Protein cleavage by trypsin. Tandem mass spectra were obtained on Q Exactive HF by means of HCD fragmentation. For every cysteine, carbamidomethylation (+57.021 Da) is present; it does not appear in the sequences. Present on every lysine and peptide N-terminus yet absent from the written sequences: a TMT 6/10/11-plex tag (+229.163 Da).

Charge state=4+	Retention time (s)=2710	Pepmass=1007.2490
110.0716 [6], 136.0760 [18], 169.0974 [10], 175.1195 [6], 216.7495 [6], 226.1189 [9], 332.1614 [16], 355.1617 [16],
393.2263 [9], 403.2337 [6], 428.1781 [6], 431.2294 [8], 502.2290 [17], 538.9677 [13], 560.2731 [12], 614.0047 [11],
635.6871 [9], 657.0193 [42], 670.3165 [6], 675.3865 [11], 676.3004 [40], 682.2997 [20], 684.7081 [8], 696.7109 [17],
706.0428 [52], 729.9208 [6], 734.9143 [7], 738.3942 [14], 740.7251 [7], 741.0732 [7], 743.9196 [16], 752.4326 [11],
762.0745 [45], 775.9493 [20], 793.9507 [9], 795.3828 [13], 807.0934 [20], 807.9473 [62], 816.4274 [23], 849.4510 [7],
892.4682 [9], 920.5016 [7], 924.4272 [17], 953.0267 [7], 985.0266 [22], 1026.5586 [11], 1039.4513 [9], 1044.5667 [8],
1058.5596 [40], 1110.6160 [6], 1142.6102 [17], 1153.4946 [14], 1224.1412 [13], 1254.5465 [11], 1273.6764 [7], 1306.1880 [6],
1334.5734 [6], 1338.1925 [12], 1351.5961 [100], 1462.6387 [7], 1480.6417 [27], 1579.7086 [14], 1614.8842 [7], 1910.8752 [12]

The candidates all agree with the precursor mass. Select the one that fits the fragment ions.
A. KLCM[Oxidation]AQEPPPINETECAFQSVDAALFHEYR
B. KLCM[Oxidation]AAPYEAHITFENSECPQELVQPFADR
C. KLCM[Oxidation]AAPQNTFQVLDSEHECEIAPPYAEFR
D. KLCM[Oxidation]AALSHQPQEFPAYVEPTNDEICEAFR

Option D, KLCM[Oxidation]AALSHQPQEFPAYVEPTNDEICEAFR. Matched b and y ions: 1 for A, 1 for B, 2 for C and 33 for D.

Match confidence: 0.99
Fragment assignments:
175.1195: y_1
393.2263: y_3
682.2997: y_5
795.3828: y_6
924.4272: y_7
1039.4513: y_8
1153.4946: y_9
1254.5465: y_10
1351.5961: y_11
676.3004: y_11^2
1480.6417: y_12
1579.7086: y_13
1910.8752: y_16
675.3865: b_8^2
743.9196: b_9^2
1614.8842: b_10
807.9473: b_10^2
538.9677: b_10^3
920.5016: b_12^2
614.0047: b_12^3
985.0266: b_13^2
657.0193: b_13^3
1058.5596: b_14^2
706.0428: b_14^3
738.3942: b_15^3
1142.6102: b_16^2
762.0745: b_16^3
1224.1412: b_17^2
816.4274: b_17^3
1273.6764: b_18^2
849.4510: b_18^3
1338.1925: b_19^2
892.4682: b_19^3
1334.5734: y_11-17
1462.6387: y_12-18
734.9143: b_9-18^2
169.0974: internal PA
226.1189: internal QP
332.1614: internal PAY
355.1617: internal PQE
428.1781: internal PTND
431.2294: internal PAYV
502.2290: internal PQEF
560.2731: internal PAYVE
670.3165: internal PQEFPA
110.0716: imm H
136.0760: imm Y